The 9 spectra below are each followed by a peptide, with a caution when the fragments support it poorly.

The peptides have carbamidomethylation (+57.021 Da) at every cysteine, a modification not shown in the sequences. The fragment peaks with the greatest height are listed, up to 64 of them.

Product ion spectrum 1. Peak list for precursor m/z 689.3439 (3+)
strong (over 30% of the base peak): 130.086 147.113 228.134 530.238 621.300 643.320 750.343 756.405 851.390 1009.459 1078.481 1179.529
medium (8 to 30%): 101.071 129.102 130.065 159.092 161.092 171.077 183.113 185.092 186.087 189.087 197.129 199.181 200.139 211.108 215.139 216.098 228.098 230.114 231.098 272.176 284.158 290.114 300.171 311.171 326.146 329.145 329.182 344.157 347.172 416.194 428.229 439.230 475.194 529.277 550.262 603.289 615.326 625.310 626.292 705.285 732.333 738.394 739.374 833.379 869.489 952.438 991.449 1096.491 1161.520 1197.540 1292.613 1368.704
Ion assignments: none made
Candidates: not identified

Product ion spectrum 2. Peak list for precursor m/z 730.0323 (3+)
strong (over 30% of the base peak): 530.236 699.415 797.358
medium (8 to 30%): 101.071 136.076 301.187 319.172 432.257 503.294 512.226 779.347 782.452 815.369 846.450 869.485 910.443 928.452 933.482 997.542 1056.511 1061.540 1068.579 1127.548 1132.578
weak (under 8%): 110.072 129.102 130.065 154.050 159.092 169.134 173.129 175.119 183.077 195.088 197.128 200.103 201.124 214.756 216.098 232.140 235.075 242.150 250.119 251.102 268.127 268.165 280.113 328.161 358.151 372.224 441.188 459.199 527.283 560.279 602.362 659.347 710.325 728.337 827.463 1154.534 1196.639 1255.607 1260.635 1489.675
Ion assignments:
ion	m/z
immonium Q	101.07
immonium H	110.07
immonium Y	136.08
PV-CO internal	169.13
SI-CO internal	173.13
y1	175.12
b2	195.09
PV internal	197.13
QA internal	200.10
SI internal	201.12
QS internal	216.10
y2	232.14
SM(ox) internal	235.08
IQ internal	242.15
PVA internal	268.17
y3	319.17
QAQ internal	328.16
b3	358.15
y4	432.26
b4-H2O	441.19
b4	459.20
y5	503.29
b5-H2O	512.23
PTSIQ internal	527.28
b5	530.24
y6	602.36
y7	699.42
b7-H2O	710.33
b7	728.34
y8-CH4SO	782.45
b8-H2O	797.36
b8	815.37
y8	846.45
y9-CH4SO	869.49
b9-H2O	910.44
b9	928.45
y9	933.48
y10-CH4SO	997.54
b10	1056.51
y10	1061.54
y11-CH4SO	1068.58
b11	1127.55
y11	1132.58
y12-CH4SO	1196.64
b12	1255.61
y12	1260.64
b14	1489.68
Candidates:
1. HGYTAPTSIQAQSM(ox)PVALSGR [0.99]

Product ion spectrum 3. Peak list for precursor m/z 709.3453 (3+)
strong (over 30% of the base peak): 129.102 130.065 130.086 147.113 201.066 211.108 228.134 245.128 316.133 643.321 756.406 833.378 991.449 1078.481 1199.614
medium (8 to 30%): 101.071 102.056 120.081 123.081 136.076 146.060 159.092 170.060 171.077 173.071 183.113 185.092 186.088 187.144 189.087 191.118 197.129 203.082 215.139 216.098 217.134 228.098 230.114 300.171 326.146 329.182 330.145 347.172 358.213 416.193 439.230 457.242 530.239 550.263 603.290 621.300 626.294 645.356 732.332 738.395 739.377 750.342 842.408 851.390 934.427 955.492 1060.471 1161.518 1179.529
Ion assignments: none made
Candidates: unassigned

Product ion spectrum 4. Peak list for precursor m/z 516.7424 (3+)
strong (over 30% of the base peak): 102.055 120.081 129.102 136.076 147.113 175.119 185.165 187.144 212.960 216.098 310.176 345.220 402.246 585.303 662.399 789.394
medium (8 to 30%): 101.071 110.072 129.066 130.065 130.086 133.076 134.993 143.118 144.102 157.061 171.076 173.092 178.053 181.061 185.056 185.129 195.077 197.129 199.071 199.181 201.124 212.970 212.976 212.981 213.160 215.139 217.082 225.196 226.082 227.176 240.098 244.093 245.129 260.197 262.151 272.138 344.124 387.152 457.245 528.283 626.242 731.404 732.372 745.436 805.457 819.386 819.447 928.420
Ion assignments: none made
Candidates: unidentified

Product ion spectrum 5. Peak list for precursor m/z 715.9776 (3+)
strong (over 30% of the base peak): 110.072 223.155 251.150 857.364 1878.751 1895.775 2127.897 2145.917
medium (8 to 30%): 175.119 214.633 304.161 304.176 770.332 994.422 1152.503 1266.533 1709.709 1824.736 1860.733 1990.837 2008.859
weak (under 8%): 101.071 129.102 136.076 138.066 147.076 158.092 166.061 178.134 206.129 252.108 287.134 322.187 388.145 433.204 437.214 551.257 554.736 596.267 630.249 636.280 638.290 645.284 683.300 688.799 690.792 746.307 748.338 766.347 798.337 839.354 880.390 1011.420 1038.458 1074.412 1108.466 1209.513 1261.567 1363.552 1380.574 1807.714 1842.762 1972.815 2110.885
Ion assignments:
ion	m/z
immonium Q	101.07
immonium H	110.07
immonium Y	136.08
y1-NH3	158.09
y1	175.12
a2	223.16
b2	251.15
NH internal	252.11
y2-NH3	287.13
y2	304.16
b3-H2O	304.18
b3	322.19
ADNS internal	388.15
y3	433.20
b4	437.21
b5	551.26
y9^2+	554.74
y4	596.27
b12-H2O^2+	636.28
b6	638.29
b12^2+	645.28
y5	683.30
b13^2+	688.80
y12^2+	690.79
y13-NH3^2+	746.31
b7-H2O	748.34
b7	766.35
y6	770.33
y14^2+	798.34
y7-H2O	839.35
y7	857.36
b8	880.39
y8	994.42
b10	1038.46
y9	1108.47
b11	1152.50
y10	1209.51
y11	1266.53
y12-NH3	1363.55
y12	1380.57
y15	1709.71
y16-NH3	1807.71
y16	1824.74
b17	1842.76
y17-NH3	1878.75
y17	1895.78
y18-H2O	1990.84
y18	2008.86
precursor	2145.92
Candidates:
1. HLADNSQNGTNHSSSYEER [0.99]

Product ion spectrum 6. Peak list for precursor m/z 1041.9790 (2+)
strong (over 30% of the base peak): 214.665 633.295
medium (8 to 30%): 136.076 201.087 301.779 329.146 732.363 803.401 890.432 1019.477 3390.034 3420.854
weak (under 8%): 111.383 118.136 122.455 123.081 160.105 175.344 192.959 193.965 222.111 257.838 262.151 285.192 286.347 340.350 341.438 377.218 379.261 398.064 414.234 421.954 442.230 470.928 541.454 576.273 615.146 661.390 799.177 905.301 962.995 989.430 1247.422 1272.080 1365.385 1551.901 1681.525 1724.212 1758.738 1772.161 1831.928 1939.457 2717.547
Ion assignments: none made
Candidates: unknown

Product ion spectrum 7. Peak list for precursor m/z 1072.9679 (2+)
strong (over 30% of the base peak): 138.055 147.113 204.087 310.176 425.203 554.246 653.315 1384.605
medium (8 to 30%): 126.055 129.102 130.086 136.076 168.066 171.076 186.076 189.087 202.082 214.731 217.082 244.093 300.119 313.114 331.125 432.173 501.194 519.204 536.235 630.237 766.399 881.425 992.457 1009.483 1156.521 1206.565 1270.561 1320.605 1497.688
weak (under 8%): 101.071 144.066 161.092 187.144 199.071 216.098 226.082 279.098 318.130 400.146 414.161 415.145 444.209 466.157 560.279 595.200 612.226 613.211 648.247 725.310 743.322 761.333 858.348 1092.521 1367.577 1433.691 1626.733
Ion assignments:
ion	m/z
immonium Q	101.07
y1-H2O	129.10
y1-NH3	130.09
immonium Y	136.08
y1	147.11
a2	161.09
b2-H2O	171.08
b2	189.09
SE-H2O internal	199.07
NS internal	202.08
SQ internal	216.10
SE internal	217.08
QD internal	244.09
DY internal	279.10
b3-NH3	300.12
y2	310.18
NSE-H2O internal	313.11
NSE internal	331.13
b4-NH3	414.16
y3	425.20
NSEL internal	444.21
b5-NH3	501.19
y4-H2O	536.24
y4	554.25
b6-NH3	630.24
y5	653.32
b7-NH3	743.32
y6	766.40
y7	881.43
y8-NH3	992.46
y8	1009.48
y9-CH4SO	1092.52
y9	1156.52
y10-CH4SO	1206.57
y10	1270.56
y11-CH4SO	1320.61
y11-NH3	1367.58
y11	1384.61
y12-CH4SO	1433.69
y12	1497.69
y13	1626.73
Candidates:
1. TSQNSELNNM(ox)QDLVEDYK selected as M+1 [0.90]

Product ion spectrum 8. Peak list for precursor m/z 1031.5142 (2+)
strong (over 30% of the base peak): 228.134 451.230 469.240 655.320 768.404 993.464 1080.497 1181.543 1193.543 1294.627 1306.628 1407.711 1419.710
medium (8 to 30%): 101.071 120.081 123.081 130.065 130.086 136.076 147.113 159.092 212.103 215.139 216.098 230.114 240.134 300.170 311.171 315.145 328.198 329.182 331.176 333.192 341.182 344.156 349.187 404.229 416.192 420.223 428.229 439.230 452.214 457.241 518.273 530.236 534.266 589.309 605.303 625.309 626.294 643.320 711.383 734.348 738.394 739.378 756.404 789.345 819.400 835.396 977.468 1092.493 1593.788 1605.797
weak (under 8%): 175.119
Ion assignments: none made
Candidates: none found

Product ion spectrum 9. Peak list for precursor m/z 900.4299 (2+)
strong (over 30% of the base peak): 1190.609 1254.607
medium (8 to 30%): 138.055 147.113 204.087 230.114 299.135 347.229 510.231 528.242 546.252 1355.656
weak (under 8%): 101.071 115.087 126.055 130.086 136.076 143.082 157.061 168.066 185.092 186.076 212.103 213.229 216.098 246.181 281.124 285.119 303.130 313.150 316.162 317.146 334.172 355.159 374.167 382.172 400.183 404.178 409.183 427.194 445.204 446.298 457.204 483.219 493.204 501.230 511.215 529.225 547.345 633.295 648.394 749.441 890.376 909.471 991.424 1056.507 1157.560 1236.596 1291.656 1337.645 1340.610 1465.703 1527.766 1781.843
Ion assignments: none made
Candidates: unassigned

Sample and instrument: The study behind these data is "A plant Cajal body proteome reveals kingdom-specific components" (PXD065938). The sample was prepared from Nicotiana benthamiana. For digestion, trypsin was used. Fragment peaks have been charge-reduced to 1+ wherever their charge could be determined.